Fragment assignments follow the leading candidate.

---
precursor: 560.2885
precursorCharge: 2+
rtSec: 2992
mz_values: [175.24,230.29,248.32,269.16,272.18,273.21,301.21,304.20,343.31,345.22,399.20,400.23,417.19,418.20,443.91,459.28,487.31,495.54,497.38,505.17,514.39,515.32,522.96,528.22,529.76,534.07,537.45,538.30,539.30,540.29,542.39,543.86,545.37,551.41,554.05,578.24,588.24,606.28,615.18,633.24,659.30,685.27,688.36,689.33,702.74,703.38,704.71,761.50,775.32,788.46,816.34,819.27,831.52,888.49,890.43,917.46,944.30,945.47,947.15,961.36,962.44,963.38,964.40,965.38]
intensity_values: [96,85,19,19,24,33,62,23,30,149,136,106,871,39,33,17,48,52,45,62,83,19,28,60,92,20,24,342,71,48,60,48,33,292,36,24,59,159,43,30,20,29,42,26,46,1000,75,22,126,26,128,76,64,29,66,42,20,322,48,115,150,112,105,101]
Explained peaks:
703.38	b4
417.19	y3
945.47	b6
551.41	prec-H2O++
606.28	b3
345.22	b1
399.20	y3-H2O
816.34	b5
775.32	y6
175.24	y1
514.39	y4
505.17	b2
588.24	b3-H2O
487.31	b2-H2O
497.38	y4-NH3
917.46	a6
418.20	y3 M+1
685.27	b4-H2O
788.46	a5
578.24	a3
304.20	y2
515.32	y4 M+1
Best candidate: (tmt)-DC(cam)TPLER
Certainty: 0.99
Theoretical neutral mass: 1118.5593 Da
Explained intensity: 60%
Protein's organism: Paratrimastix pyriformis
Observed mass: 1118.562 Da

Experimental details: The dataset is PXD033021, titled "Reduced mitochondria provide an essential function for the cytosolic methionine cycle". The sample material stems from Paratrimastix pyriformis. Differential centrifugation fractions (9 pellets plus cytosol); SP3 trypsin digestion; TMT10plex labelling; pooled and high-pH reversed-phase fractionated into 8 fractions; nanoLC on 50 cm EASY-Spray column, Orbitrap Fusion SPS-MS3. Protein digestion was performed with trypsin. Precursors were fragmented using CID; instrument: Orbitrap Fusion. The fragment scans are low resolution (about ±0.5 m/z).